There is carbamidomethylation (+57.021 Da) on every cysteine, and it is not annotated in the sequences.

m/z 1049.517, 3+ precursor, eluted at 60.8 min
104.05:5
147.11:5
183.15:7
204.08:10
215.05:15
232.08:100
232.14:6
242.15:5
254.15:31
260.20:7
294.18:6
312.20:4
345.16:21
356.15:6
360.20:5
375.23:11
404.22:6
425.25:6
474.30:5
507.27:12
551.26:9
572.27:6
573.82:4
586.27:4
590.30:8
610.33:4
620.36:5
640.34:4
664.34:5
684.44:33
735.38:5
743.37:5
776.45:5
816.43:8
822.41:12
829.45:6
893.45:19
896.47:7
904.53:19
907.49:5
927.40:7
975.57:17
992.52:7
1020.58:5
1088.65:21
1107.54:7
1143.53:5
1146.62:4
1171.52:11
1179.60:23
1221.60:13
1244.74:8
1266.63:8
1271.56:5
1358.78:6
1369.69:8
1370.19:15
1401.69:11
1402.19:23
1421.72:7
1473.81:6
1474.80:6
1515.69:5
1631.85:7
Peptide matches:
* ACIPEESIHSM[Oxidation]PFPITVNDVASAIM[Oxidation]AADK (secure)
Formula: C135H216N34O46S3; Monoisotopic mass: 3145.4770 Da; Bonds covered: 15 of 28; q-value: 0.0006; Precursor neutral mass: 3145.529 Da; Order taken from the database: A1-C2, P4-M11, P12-F13, P14-I15, T16-V17, A26-D28
What each peak is: 104.05 M immonium; 147.11 y1; 204.08 a2; 232.08 b2; 294.18 int PIT-H2O; 312.20 int PIT; 345.16 b3; 356.15 int PEE; 404.22 y4; 551.26 y5; 640.34 int PITVND; 664.34 y6; 735.38 y7; 816.43 y16²⁺; 822.41 y8; 829.45 y9-CH4SO; 893.45 y9; 992.52 y10; 1107.54 y11; 1221.60 y12; 1271.56 b11; 1369.69 y26-CH4SO²⁺; 1370.19 y26-CH4SO²⁺ M+1; 1401.69 y26²⁺; 1402.19 y26²⁺ M+1; 1421.72 y14; 1515.69 b13; 1631.85 y16

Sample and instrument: Sample details: material: bacterial cells; medium: meat simulation medium; time: exponential growth phase. Digestion was done with trypsin. These are HCD spectra acquired on Q Exactive HF-X.